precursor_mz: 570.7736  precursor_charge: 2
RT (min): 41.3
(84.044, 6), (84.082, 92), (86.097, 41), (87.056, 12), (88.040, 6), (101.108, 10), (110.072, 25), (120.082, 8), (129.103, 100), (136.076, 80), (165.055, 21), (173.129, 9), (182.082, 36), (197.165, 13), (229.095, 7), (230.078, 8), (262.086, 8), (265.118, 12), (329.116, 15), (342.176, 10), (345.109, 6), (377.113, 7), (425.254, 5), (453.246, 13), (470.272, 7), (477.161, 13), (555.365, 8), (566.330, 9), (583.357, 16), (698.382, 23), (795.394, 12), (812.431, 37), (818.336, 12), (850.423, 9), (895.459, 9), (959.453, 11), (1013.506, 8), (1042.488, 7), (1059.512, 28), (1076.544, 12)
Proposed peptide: KINNIDNM[+15.9949]Y, 99%
Elemental formula: C48H77N13O17S
Calculated mass: 1139.5281 Da
Error: +4.0 ppm
Protein: tRNA (guanine(37)-N(1))-methyltransferase (TRMT5, Q32P41)
Location: 239-247
Protein's organism: Homo sapiens
Order not shown by the fragments: K1-N4
Ions assigned: 84.082 = immonium K-NH3; 86.097 = immonium L/I; 87.056 = immonium N; 88.040 = immonium D; 101.108 = a1; 136.076 = immonium Y; 182.082 = y1; 229.095 = int NN; 230.078 = int DN; 262.086 = int NM[+15.9949]; 265.118 = y2-CH4SO; 329.116 = y2; 342.176 = int INN; 377.113 = int DNM[+15.9949]; 453.246 = b4-NH3; 470.272 = b4; 555.365 = a5; 566.330 = b5-NH3; 583.357 = b5; 698.382 = b6; 795.394 = b7-NH3; 812.431 = b7; 895.459 = b8-CH4SO; 959.453 = b8

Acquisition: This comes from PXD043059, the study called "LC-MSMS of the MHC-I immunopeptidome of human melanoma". Organism of origin: Homo sapiens. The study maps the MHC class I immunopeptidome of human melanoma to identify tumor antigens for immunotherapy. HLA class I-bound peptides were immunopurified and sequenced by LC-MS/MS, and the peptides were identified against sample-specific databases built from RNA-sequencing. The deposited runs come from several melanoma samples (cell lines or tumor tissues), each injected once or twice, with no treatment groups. Sample conditions: extract: MHC class I immunoprecipitated peptides. No protease was used to prepare these peptides. Mass spectrometer used: orbitrap.